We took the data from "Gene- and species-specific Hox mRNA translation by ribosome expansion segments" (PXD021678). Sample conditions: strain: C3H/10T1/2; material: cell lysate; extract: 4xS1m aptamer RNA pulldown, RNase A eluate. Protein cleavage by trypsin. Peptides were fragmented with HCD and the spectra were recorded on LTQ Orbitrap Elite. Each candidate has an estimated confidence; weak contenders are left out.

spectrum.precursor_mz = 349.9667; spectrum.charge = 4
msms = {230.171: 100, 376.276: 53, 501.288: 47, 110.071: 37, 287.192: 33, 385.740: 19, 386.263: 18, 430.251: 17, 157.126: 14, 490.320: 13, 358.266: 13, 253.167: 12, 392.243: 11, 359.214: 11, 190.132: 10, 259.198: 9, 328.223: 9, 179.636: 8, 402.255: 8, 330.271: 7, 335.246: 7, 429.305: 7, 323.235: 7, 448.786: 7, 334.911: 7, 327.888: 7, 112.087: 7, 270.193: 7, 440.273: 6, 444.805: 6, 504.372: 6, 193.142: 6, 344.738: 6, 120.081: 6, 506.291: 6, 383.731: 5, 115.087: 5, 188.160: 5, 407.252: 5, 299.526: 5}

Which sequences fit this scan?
{"(+229.16)-GVDIRHNK(+229.16)": "99%"}

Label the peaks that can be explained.
110.071 H immonium
112.087 R-NH3 immonium
230.171 cleaved tag
259.198 a1
270.193 internal IR
287.192 b1
299.526 y5+++
358.266 a2
376.276 y1
383.731 y4-NH3++
385.740 b5++
386.263 b2
392.243 y4++
407.252 internal IRH
440.273 y5-NH3++
448.786 y5++
490.320 y2
501.288 b3

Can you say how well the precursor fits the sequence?
Since the calculated m/z is 349.9661, the error works out to +1.8 ppm.

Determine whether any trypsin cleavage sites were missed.
1 (after R5).